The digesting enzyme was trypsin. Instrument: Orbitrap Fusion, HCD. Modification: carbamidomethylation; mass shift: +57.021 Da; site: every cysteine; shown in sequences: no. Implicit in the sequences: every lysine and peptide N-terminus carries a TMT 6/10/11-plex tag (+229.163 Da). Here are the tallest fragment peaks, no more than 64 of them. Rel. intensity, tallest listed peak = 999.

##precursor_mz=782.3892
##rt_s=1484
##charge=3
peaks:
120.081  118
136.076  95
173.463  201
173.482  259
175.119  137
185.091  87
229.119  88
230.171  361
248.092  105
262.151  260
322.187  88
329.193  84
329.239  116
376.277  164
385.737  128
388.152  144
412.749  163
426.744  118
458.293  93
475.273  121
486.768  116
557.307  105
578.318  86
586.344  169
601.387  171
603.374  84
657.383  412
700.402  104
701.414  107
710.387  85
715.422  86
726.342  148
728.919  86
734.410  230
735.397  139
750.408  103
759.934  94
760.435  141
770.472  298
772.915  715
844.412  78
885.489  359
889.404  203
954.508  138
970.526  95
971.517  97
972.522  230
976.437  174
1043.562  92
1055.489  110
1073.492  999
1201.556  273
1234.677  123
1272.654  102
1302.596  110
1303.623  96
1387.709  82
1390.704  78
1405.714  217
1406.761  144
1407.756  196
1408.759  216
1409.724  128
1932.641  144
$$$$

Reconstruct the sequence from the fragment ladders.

The precursor, m/z 782.3892 with charge state 3+, has neutral mass 2344.146 Da.

y ions in order from the C-terminus, measured from water plus a proton (19.018):
y1 175.119: +156.101 = R
y2 262.151: +87.032 = S
y? 726.342: +464.191 = an unassigned stretch
y? 889.404: +163.062 = Y
y? 976.437: +87.033 = S
y? 1073.492: +97.055 = P
y? 1201.556: +128.064 = a gap that fits Q, or A + G (order open)
y? 1302.596: +101.040 = T
From: last y ion; to: whole peptide (MH+); difference: 1042.56 = an unassigned stretch

b ions, from the N-terminus, starting at a proton (1.007):
b1 329.239: +328.232 = V with the terminal +229.16
b3 586.344: +257.105 = a gap that fits A + W, or E + Q (order open)
b4 657.383: +71.039 = A
b5 770.472: +113.089 = L/I
b6 885.489: +115.017 = D
b7 972.522: +87.033 = S
b8 1043.562: +71.040 = A
b? 1272.654: +229.092 = a gap that fits Q + T (order open)

These singly charged ions give only part of the sequence: V{257.105}ALDSAT{128.064}PSY{464.191}SR. Any L could be I.

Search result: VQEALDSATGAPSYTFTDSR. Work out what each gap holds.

The gap of 257.105 is QE, calculated 257.101.
The gap of 128.064 is GA, calculated 128.059.
The gap of 464.191 is TFTD, calculated 464.191.
Peptide mass: 2344.139 Da (calculated).

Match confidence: very strong, 99%
Peak assignments:
  1073.49 y9
  657.38 b4
  230.17 intact tag
  885.49 b6
  770.47 b5
  1201.56 y11
  262.15 y2
  972.52 b7
  889.40 y7
  976.44 y8
  586.34 b3
  726.34 y6
  954.51 b7-H2O
  175.12 y1
  120.08 imm. F
  329.24 b1
  1055.49 y9-H2O
  1302.60 y12
  1272.65 b11
  136.08 imm. Y
  1043.56 b8
  229.12 int LD
  185.09 int PS